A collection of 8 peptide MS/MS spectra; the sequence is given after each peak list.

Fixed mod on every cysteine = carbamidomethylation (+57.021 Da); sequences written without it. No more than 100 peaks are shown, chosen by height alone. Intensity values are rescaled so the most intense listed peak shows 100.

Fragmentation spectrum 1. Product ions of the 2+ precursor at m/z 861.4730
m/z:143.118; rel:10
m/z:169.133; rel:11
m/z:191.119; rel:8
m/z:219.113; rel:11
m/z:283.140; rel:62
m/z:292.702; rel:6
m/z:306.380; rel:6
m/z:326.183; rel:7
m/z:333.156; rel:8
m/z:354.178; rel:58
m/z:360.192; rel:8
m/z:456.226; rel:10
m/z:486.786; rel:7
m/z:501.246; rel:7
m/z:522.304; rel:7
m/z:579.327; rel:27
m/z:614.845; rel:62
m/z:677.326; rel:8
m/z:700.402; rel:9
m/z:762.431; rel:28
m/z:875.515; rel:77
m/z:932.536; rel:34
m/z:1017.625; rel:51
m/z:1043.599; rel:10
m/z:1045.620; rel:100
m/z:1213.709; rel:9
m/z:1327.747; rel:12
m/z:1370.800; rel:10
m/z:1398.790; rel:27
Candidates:
1. GIPVYRFVLPANAFAS (confidence 0.90)
Matched intensity: 63%
Residues whose order the peaks leave open: G1-V8, P10-A11, F14-S16
Explained peaks:
y7	677.326
b8	932.536
b9	1045.620
b11	1213.709
b12	1327.747
b13	1398.790
a2	143.118
a9	1017.625
a13	1370.800
int. PAN	283.140
int. NAF	333.156
int. PANA	354.178
int. PVY	360.192
int. PANAF	501.246
int. PVYRFV	762.431

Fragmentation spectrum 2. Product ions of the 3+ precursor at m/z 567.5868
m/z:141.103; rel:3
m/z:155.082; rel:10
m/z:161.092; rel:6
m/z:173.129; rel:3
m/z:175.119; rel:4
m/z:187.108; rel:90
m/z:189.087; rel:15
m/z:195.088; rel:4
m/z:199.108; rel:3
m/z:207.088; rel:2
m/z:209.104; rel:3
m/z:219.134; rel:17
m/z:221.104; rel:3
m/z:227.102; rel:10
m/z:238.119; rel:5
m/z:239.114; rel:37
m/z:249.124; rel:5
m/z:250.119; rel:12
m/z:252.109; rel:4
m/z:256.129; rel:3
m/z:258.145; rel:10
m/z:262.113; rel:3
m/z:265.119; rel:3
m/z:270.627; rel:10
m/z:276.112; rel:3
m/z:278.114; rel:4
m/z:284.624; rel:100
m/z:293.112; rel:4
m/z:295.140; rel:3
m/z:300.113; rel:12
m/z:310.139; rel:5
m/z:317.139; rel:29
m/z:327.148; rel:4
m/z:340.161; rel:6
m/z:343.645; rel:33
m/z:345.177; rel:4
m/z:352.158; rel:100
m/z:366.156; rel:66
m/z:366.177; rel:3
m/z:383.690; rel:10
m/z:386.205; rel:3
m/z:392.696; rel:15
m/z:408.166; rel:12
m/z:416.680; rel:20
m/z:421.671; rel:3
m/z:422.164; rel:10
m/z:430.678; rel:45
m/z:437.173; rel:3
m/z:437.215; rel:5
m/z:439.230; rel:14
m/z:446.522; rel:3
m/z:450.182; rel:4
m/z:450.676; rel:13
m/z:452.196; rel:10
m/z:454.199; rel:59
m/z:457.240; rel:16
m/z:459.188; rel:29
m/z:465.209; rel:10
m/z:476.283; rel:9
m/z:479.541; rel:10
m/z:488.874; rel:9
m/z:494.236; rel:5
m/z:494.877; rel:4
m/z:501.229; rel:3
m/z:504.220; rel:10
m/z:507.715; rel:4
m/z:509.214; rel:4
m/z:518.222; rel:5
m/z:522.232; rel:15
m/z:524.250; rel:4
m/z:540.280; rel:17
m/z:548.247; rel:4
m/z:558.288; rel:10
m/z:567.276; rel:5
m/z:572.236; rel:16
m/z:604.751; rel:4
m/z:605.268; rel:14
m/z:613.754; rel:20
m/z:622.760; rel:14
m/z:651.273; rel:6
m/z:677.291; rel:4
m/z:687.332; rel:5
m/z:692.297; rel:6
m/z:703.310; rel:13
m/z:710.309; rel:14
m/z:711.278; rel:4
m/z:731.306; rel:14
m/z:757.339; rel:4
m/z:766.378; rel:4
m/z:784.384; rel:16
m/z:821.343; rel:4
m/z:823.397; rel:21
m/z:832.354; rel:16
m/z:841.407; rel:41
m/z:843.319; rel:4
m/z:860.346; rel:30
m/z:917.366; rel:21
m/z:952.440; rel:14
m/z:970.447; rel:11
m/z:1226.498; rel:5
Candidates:
1. CRHNYEGPETHTSL (confidence 0.99)
Matched intensity: 64%
Residues whose order the peaks leave open: C1-R2, H11-T12, S13-L14
Explained peaks:
y2	219.134
y4	457.240
y5	558.288
y6	687.332
y7	784.384
y7(2+)	392.696
y8	841.407
y9	970.447
b2	317.139
b3	454.199
b4(2+)	284.624
b5	731.306
b5(2+)	366.156
b6	860.346
b6(2+)	430.678
b7	917.366
b7(2+)	459.188
b8(2+)	507.715
b9(2+)	572.236
b10(2+)	622.760
y4-H2O	439.230
y5-H2O	540.280
y7-H2O	766.378
y7-H2O(2+)	383.690
y8-H2O	823.397
y9-H2O	952.440
b2-NH3	300.113
b3-NH3	437.173
b4-NH3(2+)	276.112
b6-NH3	843.319
b6-H2O(2+)	421.671
b6-NH3(2+)	422.164
b7-H2O(2+)	450.182
b7-NH3(2+)	450.676
b10-H2O	1226.498
b10-H2O(2+)	613.754
a5	703.310
a6	832.354
int. GP	155.082
int. TS-CO	161.092
int. TS	189.087
int. PE-CO	199.108
int. TH-H2O	221.104
int. PE	227.102
int. TH	239.114
int. NY-CO	250.119
int. HN	252.109
int. YE-CO	265.119
int. NY	278.114
int. YE	293.112
int. THT	340.161
int. PETH	465.209

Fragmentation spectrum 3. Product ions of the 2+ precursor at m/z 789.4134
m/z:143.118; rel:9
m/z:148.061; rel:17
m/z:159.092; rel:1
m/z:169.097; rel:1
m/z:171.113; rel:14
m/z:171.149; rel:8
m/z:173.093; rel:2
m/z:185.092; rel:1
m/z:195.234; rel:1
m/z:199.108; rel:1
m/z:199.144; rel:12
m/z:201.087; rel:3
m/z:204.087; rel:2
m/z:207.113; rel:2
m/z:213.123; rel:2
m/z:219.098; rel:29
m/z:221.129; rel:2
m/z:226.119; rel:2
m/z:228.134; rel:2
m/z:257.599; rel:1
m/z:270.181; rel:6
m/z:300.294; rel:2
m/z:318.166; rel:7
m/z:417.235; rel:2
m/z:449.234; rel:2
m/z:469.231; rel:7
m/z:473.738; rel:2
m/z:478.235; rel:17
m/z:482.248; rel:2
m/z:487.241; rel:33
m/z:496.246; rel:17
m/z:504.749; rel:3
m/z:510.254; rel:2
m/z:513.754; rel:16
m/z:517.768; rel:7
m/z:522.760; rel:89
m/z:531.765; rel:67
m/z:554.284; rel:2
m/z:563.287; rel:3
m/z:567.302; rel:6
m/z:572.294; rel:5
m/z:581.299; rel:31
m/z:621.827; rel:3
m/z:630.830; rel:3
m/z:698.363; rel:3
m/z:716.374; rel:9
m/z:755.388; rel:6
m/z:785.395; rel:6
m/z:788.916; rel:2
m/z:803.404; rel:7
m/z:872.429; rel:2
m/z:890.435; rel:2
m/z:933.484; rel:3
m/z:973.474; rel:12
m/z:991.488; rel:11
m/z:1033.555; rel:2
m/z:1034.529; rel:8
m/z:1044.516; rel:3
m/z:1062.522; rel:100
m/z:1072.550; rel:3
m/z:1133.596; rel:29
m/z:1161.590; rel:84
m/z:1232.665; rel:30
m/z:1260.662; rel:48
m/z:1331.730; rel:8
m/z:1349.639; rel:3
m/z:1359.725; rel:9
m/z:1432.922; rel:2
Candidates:
1. EGPRYLSSTAVVVAE (confidence 0.99)
Matched intensity: 87%
Residues whose order the peaks leave open: E1-L6
Explained peaks:
y1	148.061
y2	219.098
y3	318.166
y4	417.235
b6	716.374
b7	803.404
b8	890.435
b9	991.488
b9(2+)	496.246
b10	1062.522
b10(2+)	531.765
b11	1161.590
b11(2+)	581.299
b12	1260.662
b12(2+)	630.830
b13	1359.725
y2-H2O	201.087
b6-H2O	698.363
b7-H2O	785.395
b8-H2O	872.429
b9-H2O	973.474
b9-H2O(2+)	487.241
b10-H2O	1044.516
b10-H2O(2+)	522.760
b11-H2O(2+)	572.294
b12-H2O(2+)	621.827
a10	1034.529
a11	1133.596
a12	1232.665
a13	1331.730
int. AV-CO	143.118
int. AV	171.113
int. VV-CO	171.149
int. TA	173.093
int. VV	199.144
int. AVV	270.181

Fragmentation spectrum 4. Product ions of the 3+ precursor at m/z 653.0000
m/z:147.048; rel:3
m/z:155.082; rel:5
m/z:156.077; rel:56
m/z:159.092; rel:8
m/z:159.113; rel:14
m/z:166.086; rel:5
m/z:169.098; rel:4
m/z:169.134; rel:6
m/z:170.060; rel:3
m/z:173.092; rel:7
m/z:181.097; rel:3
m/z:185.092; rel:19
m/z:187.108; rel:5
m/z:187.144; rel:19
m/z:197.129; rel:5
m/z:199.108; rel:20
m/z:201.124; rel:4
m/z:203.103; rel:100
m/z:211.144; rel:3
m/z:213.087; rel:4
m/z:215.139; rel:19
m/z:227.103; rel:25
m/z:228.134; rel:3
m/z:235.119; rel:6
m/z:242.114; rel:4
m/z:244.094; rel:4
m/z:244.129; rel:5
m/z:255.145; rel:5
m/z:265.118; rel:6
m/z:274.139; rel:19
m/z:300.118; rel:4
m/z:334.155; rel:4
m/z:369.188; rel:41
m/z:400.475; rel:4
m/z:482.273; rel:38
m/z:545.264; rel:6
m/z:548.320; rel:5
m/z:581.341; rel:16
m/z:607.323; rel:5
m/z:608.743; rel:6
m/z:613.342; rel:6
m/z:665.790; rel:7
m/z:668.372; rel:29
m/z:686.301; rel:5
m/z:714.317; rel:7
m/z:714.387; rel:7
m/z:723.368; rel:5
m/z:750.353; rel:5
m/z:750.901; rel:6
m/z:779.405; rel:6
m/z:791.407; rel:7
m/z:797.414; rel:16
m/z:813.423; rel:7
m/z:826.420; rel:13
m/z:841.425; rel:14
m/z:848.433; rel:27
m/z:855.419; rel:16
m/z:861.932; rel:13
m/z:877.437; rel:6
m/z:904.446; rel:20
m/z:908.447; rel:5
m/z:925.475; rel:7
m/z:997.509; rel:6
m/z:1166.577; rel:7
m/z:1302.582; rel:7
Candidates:
1. ITDKFWGPSGAESVIGGVH (confidence 0.99)
Matched intensity: 48%
Residues whose order the peaks leave open: I1-T2, D3-W6, P8-S9, G10-A11
Explained peaks:
y1	156.077
y2	255.145
y4	369.188
y5	482.273
y6	581.341
y7	668.372
y8	797.414
y10	925.475
y13	1166.577
b2	215.139
b6	791.407
b7	848.433
y8-H2O	779.405
b2-H2O	197.129
a2	187.144
int. GP	155.082
int. SV-CO	159.113
int. SV-H2O	169.098
int. PS	185.092
int. SV	187.108
int. IGG	228.134
int. GPS	242.114
int. DK	244.129
int. FW	334.155
imm. W	159.092

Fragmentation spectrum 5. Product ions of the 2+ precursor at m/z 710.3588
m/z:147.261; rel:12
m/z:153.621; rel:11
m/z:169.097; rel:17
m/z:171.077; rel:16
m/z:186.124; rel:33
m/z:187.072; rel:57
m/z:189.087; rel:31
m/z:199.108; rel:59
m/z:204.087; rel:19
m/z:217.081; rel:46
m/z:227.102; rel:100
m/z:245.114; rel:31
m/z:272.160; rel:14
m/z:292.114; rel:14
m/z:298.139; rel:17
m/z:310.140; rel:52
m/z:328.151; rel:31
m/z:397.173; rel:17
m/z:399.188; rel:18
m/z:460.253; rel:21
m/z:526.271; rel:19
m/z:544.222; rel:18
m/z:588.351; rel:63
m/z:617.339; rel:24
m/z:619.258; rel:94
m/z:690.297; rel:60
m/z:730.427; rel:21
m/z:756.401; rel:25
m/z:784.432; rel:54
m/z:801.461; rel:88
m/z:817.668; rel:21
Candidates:
1. NVKQFIAPETSEG (confidence 0.90)
Matched intensity: 79%
Residues whose order the peaks leave open: N1-F5, P8-T10, S11-G13
Explained peaks:
y3	292.114
y6	619.258
y7	690.297
b5	617.339
b6	730.427
b7	801.461
y2-H2O	187.072
b7-NH3	784.432
a2	186.124
int. AP	169.097
int. TS-H2O	171.077
int. TS	189.087
int. PE-CO	199.108
int. SE	217.081
int. PE	227.102
int. APE	298.139
int. PET-H2O	310.140
int. PET	328.151
int. APET	399.188
int. QFIA	460.253
int. PETSE	544.222

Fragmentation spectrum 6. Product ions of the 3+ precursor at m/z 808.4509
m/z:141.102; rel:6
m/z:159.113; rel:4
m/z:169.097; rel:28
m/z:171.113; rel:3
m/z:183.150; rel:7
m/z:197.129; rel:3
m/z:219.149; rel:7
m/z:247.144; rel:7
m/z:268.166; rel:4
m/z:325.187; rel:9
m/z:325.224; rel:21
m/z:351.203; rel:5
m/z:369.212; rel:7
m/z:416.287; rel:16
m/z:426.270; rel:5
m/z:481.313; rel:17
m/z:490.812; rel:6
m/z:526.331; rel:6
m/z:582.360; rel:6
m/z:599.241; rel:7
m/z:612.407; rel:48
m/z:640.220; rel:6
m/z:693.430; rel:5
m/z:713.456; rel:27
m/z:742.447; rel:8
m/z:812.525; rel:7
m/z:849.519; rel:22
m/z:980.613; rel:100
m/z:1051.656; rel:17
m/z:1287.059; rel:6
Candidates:
1. SDKNGNPLNSVFVAPAVTPVKGVL (confidence 0.90)
Matched intensity: 86%
Residues whose order the peaks leave open: S1-N9, S10-V13, P15-A16, P19-V20, K21-L24
Explained peaks:
y4	416.287
y6	612.407
y7	713.456
y8	812.525
y10	980.613
y10(2+)	490.812
y11	1051.656
y11(2+)	526.331
y15(2+)	742.447
b6-NH3	599.241
int. AP-CO	141.102
int. AP	169.097
int. VA	171.113
int. PV	197.129
int. VF-CO	219.149
int. VF	247.144
int. VAP	268.166
int. NPL	325.187
int. PVK	325.224
int. PAVT	369.212
int. TPVK	426.270
int. PVKGV	481.313

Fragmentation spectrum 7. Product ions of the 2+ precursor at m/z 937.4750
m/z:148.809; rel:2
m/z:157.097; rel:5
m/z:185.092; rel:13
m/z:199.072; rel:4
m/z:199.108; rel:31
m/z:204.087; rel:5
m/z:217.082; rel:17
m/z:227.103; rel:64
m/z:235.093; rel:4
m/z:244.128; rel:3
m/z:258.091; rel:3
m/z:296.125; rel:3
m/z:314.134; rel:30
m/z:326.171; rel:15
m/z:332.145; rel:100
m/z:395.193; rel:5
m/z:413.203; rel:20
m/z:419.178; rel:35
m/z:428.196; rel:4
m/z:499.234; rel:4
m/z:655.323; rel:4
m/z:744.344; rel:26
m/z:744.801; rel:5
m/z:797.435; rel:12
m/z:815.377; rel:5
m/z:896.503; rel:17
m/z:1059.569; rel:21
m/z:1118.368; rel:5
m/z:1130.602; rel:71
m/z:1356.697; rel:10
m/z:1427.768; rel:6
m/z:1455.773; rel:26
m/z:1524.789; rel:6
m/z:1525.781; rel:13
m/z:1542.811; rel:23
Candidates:
1. KLGPCLQVYAPEVSPES (confidence 0.99)
Matched intensity: 94%
Residues whose order the peaks leave open: K1-Q7, P11-E12, E16-S17
Explained peaks:
y2	235.093
y3	332.145
y4	419.178
y7	744.344
y8	815.377
b7	797.435
b8	896.503
b9	1059.569
b10	1130.602
b12	1356.697
b13	1455.773
b14	1542.811
y2-H2O	217.082
y3-H2O	314.134
b14-H2O	1524.789
b14-NH3	1525.781
a13	1427.768
int. SP-CO	157.097
int. SP	185.092
int. PE-CO	199.108
int. PE	227.103
int. PC	258.091
int. PEV	326.171
int. PEVS	413.203
int. LGPC	428.196
int. PCLQ	499.234

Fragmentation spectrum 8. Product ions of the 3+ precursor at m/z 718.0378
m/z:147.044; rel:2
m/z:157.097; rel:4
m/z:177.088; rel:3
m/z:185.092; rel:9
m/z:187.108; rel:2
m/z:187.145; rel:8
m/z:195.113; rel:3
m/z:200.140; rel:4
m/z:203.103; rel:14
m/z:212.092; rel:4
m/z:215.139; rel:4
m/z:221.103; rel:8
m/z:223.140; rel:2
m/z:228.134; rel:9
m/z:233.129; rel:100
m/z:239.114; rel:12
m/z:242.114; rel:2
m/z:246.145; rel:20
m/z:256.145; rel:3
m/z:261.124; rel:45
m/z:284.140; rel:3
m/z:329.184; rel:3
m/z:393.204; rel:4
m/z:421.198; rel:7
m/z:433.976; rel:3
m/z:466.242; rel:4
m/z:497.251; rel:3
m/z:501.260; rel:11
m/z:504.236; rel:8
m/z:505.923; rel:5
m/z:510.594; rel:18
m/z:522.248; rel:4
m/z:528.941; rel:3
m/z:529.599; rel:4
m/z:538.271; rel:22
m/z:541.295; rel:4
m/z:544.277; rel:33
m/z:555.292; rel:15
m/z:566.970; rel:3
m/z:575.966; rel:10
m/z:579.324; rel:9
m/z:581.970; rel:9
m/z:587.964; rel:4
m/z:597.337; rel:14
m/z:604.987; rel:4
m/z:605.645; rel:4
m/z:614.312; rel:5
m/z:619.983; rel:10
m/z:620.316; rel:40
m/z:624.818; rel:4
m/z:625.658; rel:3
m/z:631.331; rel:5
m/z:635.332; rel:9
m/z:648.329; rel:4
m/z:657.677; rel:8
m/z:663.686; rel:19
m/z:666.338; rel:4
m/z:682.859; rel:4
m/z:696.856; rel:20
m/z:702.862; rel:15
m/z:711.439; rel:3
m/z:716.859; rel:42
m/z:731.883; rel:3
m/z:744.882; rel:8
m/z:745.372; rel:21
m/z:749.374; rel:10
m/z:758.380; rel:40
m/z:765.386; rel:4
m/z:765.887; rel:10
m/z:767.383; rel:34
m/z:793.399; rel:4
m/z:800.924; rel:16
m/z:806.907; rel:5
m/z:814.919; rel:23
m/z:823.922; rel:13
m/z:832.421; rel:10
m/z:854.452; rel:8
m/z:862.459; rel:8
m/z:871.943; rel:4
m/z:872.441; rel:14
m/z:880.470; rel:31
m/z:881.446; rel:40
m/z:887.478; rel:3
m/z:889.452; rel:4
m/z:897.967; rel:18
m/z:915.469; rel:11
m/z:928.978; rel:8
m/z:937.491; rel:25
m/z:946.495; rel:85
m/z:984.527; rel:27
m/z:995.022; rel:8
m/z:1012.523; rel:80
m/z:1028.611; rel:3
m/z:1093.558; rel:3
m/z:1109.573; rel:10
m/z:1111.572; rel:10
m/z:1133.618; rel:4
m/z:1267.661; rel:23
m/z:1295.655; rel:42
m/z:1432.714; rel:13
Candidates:
1. YPPSGPTYRGPVPWHTINL (confidence 0.90)
Matched intensity: 33%
Residues whose order the peaks leave open: G5-R9, G10-V12, P13-W14, H15-I17, N18-L19
Explained peaks:
y2	246.145
y5	597.337
y7	880.470
y10	1133.618
y15(2+)	854.452
y16(2+)	897.967
y17(2+)	946.495
y17(3+)	631.331
y18(2+)	995.022
y18(3+)	663.686
b2	261.124
y2-H2O	228.134
y5-H2O	579.324
y7-H2O	862.459
y16-NH3(2+)	889.452
y17-H2O(2+)	937.491
a2	233.129
int. PSG	242.114
int. TIN	329.184
int. PWH	421.198
int. HTIN	466.242
int. PWHT	522.248
int. PWHTI	635.332
int. PWHTIN	749.374

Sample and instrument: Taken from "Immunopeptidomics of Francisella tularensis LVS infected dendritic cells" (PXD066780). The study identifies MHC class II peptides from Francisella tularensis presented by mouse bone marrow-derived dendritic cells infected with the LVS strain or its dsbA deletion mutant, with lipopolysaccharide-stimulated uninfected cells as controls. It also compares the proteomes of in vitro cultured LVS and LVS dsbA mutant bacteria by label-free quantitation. MHC-II (I-Ab) complexes were immunoprecipitated with Y-3P antibody, acid-eluted and cleaned by SCX and C18 solid-phase extraction. Bacterial pellets were lysed in SDC and digested with Lys-C/trypsin. Nano-LC C18 reversed phase with positive-mode HCD DDA on a Q Exactive. Protease digestion: not performed. Instrument: Q Exactive.